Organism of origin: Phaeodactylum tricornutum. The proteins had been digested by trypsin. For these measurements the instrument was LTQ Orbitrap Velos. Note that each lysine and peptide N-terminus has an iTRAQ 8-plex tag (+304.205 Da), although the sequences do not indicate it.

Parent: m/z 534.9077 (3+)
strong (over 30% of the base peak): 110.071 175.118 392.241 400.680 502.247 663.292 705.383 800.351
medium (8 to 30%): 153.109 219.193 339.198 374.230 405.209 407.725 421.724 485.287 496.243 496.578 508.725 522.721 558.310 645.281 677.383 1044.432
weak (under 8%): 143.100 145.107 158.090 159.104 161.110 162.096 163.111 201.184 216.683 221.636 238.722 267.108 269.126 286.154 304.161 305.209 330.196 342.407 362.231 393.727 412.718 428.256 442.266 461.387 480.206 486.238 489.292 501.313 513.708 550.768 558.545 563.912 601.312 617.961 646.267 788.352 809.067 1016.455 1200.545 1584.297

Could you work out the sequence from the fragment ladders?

For the precursor at m/z 534.9077 in charge state 3+, the neutral mass is 1601.701 Da.

y ladder (C-terminus first), start = water + proton (19.018):
y1 175.118: +156.100 = R
y2 304.161: +129.043 = E
y3 405.209: +101.048 = T
y5 663.292: +258.083 = a gap consistent with E + E
y6 800.351: +137.059 = H
Between the last y ion and the whole peptide (MH+): 802.36 = an open gap

From a start of one proton (1.007), the b ions read from the N-terminal end:
b1 392.241: +391.234 = S with the terminal +304.21
b2 489.292: +97.051 = P

Between the cleavages of b 489.292 and y 800.351, by the precursor mass: 314.07 = an open gap

Partial sequence: SP(314.07 Da)H(258.083 Da)TER.

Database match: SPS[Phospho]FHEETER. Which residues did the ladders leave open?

- S[Phospho]F: calculated 314.067, observed 314.07
- EE: calculated 258.085, observed 258.083
Whole peptide: calculated 1601.703 Da, measured 1601.701.

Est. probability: 99%
Ion assignments: H immonium at 110.07, precursor-H3PO4 3+ at 502.25, y5 at 663.29, b1 at 392.24, y1 at 175.12, y6 at 800.35, y6 2+ at 400.68, b4-H3PO4 at 705.38, b5-H3PO4 2+ at 421.72, y3 at 405.21, y8-H3PO4 2+ at 508.73, y5-H2O at 645.28, b3-H3PO4 at 558.31, b2 at 489.29, y2-H2O at 286.15, b7-H3PO4 2+ at 550.77, y1-NH3 at 158.09, cleaved tag at 305.21, y5-NH3 at 646.27, y2 at 304.16, internal HE at 267.11, y8-H3PO4 at 1016.46